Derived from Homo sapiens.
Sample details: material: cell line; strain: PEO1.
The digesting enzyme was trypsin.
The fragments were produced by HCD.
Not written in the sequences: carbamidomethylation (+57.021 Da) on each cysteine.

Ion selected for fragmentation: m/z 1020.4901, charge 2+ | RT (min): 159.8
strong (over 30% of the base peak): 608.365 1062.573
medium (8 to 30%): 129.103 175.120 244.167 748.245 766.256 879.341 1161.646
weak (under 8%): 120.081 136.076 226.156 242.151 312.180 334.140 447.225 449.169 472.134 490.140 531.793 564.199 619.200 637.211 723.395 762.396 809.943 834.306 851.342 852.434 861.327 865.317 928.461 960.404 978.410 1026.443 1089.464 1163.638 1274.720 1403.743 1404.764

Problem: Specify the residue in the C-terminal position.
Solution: R (arginine).

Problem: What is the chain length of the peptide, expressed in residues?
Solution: It has 18 residues.

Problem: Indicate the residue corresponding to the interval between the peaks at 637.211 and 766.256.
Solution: Difference 129.045, in line with glutamate (E) (residue mass 129.043).

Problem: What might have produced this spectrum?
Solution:
- SDDDGFEIVPIEDPAKHR 99%

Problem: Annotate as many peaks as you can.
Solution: imm. F (120.081), y1 (175.120), y2 (312.180), internal-GFE (334.140), internal-GFEI (447.225), internal-DGFE (449.169), b5-18 (472.134), b5 (490.140), y9^2+ (531.793), y5 (608.365), b6-18 (619.200), b6 (637.211), y6 (723.395), b7-18 (748.245), b7 (766.256), a8 (851.342), y7 (852.434), b8-18 (861.327), b8 (879.341), b9-18 (960.404), b9 (978.410), y9 (1062.573), y10 (1161.646), y11 (1274.720)

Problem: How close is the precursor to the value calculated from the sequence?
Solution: The calculated m/z comes out at 1020.4871, for an error of +3.0 ppm.

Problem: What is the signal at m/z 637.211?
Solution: m/z 637.211 is due to b6, that is, the first 6 residues (SDDDGF), charge 1+.

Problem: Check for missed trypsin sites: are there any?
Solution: 1, C-terminal to K16.